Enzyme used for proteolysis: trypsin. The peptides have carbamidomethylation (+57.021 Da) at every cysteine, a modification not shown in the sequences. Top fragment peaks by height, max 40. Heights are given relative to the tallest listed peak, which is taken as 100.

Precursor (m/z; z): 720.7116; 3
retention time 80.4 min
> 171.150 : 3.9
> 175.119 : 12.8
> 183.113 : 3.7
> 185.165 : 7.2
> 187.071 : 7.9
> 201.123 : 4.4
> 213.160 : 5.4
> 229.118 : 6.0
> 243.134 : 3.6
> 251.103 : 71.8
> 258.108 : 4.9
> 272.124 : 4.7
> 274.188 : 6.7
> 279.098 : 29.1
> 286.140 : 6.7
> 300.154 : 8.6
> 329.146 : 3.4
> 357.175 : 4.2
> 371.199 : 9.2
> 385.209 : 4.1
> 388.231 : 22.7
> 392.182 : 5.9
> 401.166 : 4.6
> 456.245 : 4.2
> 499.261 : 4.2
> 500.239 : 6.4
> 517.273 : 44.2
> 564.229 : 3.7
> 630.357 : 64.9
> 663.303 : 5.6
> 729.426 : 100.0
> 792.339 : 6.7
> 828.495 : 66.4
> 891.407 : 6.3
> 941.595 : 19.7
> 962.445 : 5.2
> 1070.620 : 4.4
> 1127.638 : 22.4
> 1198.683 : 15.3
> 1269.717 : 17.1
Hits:
1) DYLDGVEVAAGELVVLENVR (very high, 99%)
Calculated mass: 2159.1110 Da
Mass error: +0.9 ppm
Intensity explained: 93%
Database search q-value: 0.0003
Observed mass: 2159.113 Da
Order not fixed by the main ion series: D1-Y2, D4-G5, E12-L13
Peak assignments:
175.119: y1
185.165: int. LV-CO
187.071: int. GE
201.123: int. LD-CO
213.160: int. LV
229.118: int. LD
243.134: int. EL
251.103: a2
258.108: int. AGE
272.124: int. DGV
274.188: y2
279.098: b2
286.140: int. LDG
300.154: int. EVA
329.146: int. AAGE
357.175: int. LEN
385.209: int. LDGV
388.231: y3
392.182: b3
401.166: int. DGVE
456.245: int. VLEN
499.261: y4-H2O
517.273: y4
564.229: b5
630.357: y5
663.303: b6
729.426: y6
792.339: b7
828.495: y7
891.407: b8
962.445: b9
1070.620: y9
1127.638: y10
1198.683: y11
1269.717: y12